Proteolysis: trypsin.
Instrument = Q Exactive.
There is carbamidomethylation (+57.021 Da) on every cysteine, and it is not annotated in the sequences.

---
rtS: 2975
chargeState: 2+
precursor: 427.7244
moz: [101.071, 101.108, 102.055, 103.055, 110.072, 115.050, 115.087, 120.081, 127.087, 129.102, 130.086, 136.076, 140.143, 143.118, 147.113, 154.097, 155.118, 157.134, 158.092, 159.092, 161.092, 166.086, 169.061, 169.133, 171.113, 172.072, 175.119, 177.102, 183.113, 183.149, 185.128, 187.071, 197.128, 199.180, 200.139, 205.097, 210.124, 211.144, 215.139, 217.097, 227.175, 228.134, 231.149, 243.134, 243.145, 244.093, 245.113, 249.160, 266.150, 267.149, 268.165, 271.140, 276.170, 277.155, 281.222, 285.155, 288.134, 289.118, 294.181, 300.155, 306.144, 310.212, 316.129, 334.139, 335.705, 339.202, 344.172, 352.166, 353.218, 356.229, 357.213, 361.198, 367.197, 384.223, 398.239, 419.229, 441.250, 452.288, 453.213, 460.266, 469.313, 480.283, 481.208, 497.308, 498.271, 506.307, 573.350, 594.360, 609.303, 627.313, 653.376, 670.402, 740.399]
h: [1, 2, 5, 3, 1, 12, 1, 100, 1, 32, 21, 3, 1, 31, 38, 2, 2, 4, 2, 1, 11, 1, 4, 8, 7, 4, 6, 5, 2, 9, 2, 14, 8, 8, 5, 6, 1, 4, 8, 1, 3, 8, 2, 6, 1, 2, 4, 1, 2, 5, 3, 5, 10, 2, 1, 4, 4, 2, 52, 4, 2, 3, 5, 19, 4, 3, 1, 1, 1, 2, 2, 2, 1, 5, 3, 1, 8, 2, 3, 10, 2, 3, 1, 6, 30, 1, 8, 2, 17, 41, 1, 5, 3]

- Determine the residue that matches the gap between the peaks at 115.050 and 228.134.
  They sit 113.084 apart, and that matches leucine or isoleucine (L/I) (residue mass 113.084).

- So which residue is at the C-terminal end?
  Lysine (K).

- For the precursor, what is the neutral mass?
  M = (m/z − 1.00728) × 2 = 853.434 Da.

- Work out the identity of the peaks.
  y1 at 147.113, y2 at 294.181, y3 at 441.250, y4 at 498.271, y5 at 627.313, y6 at 740.399, b2 at 115.050, b3 at 228.134, y1-H2O at 129.102, y1-NH3 at 130.086, y2-H2O at 276.170, y2-NH3 at 277.155, y5-H2O at 609.303, b3-H2O at 210.124, a3 at 200.139, internal GI-CO at 143.118, internal EG-H2O at 169.061, internal GI at 171.113, internal GF-CO at 177.102, internal EG at 187.071, internal GF at 205.097, internal IE-CO at 215.139, internal IE at 243.134, internal GIE at 300.155, internal EGF-H2O at 316.129, internal EGF at 334.139, internal GFF at 352.166, internal EGFF at 481.208, imm K at 101.108, imm E at 102.055, imm F at 120.081

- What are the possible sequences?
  {"GGIEGFFK": "99%"}

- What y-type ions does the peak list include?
  y1, y2, y3, y4, y5 and y6.

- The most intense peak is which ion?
  The ion imm F gives the peak at m/z 120.081; it corresponds to the immonium ion of phenylalanine.

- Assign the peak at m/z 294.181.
  mz=294.181; ion=y2; description=the last 2 residues (FK), charge 1+

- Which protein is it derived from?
  Chaperone protein DnaJ (dnaJ, Q5N0G1, Synechococcus sp.), residues 364 to 371.